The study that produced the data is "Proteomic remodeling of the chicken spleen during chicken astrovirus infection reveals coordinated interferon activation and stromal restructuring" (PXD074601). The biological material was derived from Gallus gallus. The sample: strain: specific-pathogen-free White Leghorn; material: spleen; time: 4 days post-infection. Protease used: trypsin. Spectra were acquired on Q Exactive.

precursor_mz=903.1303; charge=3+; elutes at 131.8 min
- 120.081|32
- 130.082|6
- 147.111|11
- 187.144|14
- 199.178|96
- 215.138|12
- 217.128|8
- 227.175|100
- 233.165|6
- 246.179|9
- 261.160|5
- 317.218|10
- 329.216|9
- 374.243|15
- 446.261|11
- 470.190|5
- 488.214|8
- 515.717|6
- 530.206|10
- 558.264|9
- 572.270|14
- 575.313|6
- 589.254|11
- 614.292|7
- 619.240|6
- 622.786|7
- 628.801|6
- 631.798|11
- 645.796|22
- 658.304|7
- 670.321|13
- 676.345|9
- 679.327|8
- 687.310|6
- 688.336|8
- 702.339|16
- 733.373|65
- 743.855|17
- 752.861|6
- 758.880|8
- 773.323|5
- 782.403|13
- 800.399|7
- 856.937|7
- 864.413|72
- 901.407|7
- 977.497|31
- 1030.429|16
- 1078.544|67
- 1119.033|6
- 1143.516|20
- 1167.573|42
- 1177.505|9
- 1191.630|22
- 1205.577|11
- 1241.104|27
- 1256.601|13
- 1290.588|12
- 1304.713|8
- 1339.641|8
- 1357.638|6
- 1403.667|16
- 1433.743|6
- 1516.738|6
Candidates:
- IIFPTSEDKDQELITIMGTEEAVK	99%
Share of listed intensity explained: 69% | Bonds covered: 14 of 23 | Measured neutral mass: 2706.369 Da | Residues the ladder does not order: P4-Q11, T19-E20
Annotated peaks: {"y1": 147.111, "y2": 246.179, "y3": 317.218, "y4": 446.261, "y6": 676.345, "y7": 733.373, "y8": 864.413, "y9": 977.497, "y10": 1078.544, "y11": 1191.630, "y12": 1304.713, "y13": 1433.743, "y21++": 1167.573, "y22++": 1241.104, "b2": 227.175, "b3": 374.243, "b12": 1403.667, "b12++": 702.339, "b13": 1516.738, "b13++": 758.880, "b15-H2O++": 856.937, "a2": 199.178, "int. IT-CO": 187.144, "int. IT": 215.138, "int. IF-CO": 233.165, "int. IF": 261.160, "int. PTSED": 530.206, "int. PTSEDK": 658.304, "F immonium": 120.081}